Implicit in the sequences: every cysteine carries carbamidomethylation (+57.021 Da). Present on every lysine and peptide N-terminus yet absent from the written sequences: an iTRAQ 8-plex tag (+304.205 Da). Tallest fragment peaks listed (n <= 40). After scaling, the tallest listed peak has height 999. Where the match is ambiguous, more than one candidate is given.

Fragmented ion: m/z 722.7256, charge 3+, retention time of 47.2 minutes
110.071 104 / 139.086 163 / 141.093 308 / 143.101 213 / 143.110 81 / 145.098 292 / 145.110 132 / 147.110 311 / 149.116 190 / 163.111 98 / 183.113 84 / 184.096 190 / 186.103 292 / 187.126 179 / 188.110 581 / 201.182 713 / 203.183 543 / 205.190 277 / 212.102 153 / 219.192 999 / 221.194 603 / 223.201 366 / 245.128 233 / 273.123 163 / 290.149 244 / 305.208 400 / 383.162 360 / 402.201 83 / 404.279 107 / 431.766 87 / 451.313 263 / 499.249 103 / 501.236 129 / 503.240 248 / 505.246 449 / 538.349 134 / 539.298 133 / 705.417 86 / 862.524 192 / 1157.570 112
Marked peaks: 451.313 (y1 +K), 538.349 (y2 +S), 862.524 (y5 +PNL), 431.766 (y5 2+), 1157.570 (b8), 305.208 (cleaved tag)
Shortlist: {"SFPYESAAFPNLSK": "65%"}
Measured neutral mass: 2165.155 Da

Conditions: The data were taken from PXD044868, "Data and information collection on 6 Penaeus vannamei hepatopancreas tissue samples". Taxon: Penaeus vannamei. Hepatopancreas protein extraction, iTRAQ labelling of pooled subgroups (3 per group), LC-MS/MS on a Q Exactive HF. Sample conditions: material: hepatopancreas; treatment: white spot syndrome virus infection; time: 12 h post infection. The protease here was trypsin. Run on Q Exactive HF.